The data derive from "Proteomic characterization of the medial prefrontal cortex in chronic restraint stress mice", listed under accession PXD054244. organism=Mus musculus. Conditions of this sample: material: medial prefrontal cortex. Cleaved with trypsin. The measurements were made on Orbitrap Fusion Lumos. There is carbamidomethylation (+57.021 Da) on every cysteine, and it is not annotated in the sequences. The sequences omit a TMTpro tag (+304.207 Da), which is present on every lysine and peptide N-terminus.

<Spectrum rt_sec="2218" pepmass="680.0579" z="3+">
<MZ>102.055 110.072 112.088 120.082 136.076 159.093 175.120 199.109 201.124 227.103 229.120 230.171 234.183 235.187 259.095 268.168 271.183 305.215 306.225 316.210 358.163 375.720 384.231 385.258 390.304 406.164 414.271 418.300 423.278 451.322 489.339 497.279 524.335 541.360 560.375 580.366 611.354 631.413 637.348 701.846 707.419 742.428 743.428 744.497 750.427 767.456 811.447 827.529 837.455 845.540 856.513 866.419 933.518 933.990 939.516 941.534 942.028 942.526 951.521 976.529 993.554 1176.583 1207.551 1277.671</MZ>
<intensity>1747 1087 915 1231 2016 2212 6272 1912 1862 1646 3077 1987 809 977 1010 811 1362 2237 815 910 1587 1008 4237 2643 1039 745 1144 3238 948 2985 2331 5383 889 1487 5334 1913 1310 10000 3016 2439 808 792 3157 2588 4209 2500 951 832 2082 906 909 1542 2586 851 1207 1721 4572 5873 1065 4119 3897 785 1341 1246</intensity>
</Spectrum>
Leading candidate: LAAALTAEPEPERPLR
Chance of being right: 0.90
Monoisotopic mass: 2037.1543 Da
Precursor mass error: -1.2 ppm
Explained intensity: 52%
Source protein: Adenylyltransferase and sulfurtransferase MOCS3 (Mocs3, A2BDX3)
Protein positions: 28-43
Taxon: Mus musculus
Stretches of unproven order: A7-E8, P9-E10, P11-E12, P14-L15
Fragment ions:
102.055  imm(E)
112.088  imm(R-17)
175.120  y1
199.109  internal EP-28
227.103  internal EP
271.183  y4^2
305.215  intact tag
375.720  y6-17^2
384.231  y6^2
385.258  y3
390.304  a1
418.300  b1
489.339  b2
497.279  y8^2
524.335  y4-17
541.360  y4
560.375  b3
631.413  b4
744.497  b5
750.427  y6-17
767.456  y6
827.529  b6-18
845.540  b6
976.529  y8-17
993.554  y8